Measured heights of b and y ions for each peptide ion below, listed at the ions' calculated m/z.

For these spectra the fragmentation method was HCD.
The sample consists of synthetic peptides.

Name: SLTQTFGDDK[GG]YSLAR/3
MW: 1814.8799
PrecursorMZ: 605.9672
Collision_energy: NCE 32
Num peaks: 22
175.119 21 y1
201.123 50 b2
246.156 20 y2
302.171 8 b3
305.171 2 y5++
359.240 20 y3
426.240 8 y6++
446.272 86 y4
483.754 6 y7++
531.277 2 b5
541.267 8 y8++
569.778 16 y9++
609.336 100 y5
643.312 26 y10++
693.836 21 y11++
808.389 10 y13++
851.473 20 y6
966.500 18 y7
1081.527 18 y8
1138.549 56 y9
1285.617 27 y10
1386.665 30 y11

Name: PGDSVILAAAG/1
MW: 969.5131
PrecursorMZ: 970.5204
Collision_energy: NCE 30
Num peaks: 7
270.108 87 b3
357.140 37 b4
456.209 97 b5
569.293 100 b6
682.377 46 b7
753.414 27 b8
824.451 31 b9

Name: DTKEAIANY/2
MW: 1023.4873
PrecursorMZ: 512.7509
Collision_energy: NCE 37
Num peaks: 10
182.081 71 y1
217.082 9 b2
296.124 20 y2
345.177 11 b3
474.219 33 b4
545.257 100 b5
658.341 33 b6
729.378 12 b7
808.420 3 y7
843.421 4 b8

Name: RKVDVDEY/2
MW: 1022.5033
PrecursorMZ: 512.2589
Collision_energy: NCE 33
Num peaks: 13
182.081 66 y1
250.153 7 b4++
285.203 4 b2
299.687 7 b5++
311.124 3 y2
357.201 49 b6++
384.272 9 b3
421.722 23 b7++
426.151 2 y3
499.299 77 b4
598.367 34 b5
713.394 100 b6
842.437 53 b7

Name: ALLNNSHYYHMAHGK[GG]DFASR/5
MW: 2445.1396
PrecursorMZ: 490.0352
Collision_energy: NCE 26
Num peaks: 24
175.119 5 y1
185.128 24 b2
262.151 7 y2
333.188 9 y3
419.214 5 y6++
447.725 5 y7++
457.551 4 y11+++
480.257 8 y4
516.255 12 y8++
551.773 7 y9++
566.260 96 y13+++
595.283 15 y5
611.946 11 y14+++
617.293 11 y10++
640.957 20 y15+++
678.971 47 y16+++
685.823 13 y11++
716.985 100 y17+++
754.680 13 y18+++
767.354 10 y12++
848.886 15 y13++
894.443 9 y7
917.416 4 y14++
960.932 4 y15++

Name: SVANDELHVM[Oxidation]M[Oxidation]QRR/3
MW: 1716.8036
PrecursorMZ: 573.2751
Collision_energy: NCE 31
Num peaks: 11
175.119 5 y1
187.108 31 b2
258.145 5 b3
495.242 4 y7++
551.784 4 y8++
616.305 9 y9++
673.819 12 y10++
730.840 25 y11++
766.359 100 y12++
772.353 3 b13++
815.893 3 y13++

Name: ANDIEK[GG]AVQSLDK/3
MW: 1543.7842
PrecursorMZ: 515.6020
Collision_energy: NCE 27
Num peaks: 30
147.113 10 y1
186.087 31 b2
262.140 18 y2
295.661 5 y5++
301.114 39 b3
345.195 7 y6++
375.224 9 y3
380.714 2 y7++
393.193 5 b6++
414.198 11 b4
428.712 4 b7++
462.256 52 y4
478.246 2 b8++
501.783 30 y8++
543.241 12 b5
566.304 27 y9++
585.791 1 b10++
590.314 100 y5
622.846 25 y10++
642.333 1 b11++
680.359 49 y11++
689.383 58 y6
699.847 2 b12++
737.381 21 y12++
760.420 51 y7
785.379 9 b6
856.416 27 b7
955.484 5 b8
1002.558 7 y8
1131.600 6 y9

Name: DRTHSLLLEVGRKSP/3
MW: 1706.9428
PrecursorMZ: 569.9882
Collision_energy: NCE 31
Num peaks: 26
116.071 44 y1
203.103 13 y2
255.625 4 b4++
299.141 40 b5++
322.198 18 y6++
355.683 84 b6++
386.719 9 y7++
412.225 100 b7++
443.261 20 y8++
468.767 33 b8++
499.803 7 y9++
510.242 9 b4
533.288 42 b9++
544.320 42 y5
597.274 22 b5
643.389 47 y6
689.383 7 b12++
710.358 36 b6
753.431 31 b13++
772.431 76 y7
796.947 22 b14++
823.442 36 b7
885.515 60 y8
936.526 7 b8
998.599 16 y9
1065.569 9 b9

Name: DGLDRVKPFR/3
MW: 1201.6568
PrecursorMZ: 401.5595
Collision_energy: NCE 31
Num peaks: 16
173.056 7 b2
175.119 26 y1
210.124 22 y3++
274.171 1 y4++
286.140 2 b3
322.187 10 y2
401.756 24 y6++
419.240 100 y3
459.269 51 y7++
515.811 37 y8++
544.322 40 y9++
547.335 5 y4
557.268 10 b5
646.404 2 y5
656.336 5 b6
784.431 3 b7

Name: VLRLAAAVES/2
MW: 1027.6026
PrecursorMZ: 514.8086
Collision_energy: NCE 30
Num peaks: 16
106.050 15 y1
213.160 1 b2
235.092 14 y2
312.713 3 b6++
334.161 2 y3
348.232 10 b7++
369.261 2 b3
397.766 5 b8++
462.287 1 b9++
482.345 1 b4
553.382 6 b5
624.419 15 b6
695.456 99 b7
794.525 100 b8
816.457 2 y8
923.567 15 b9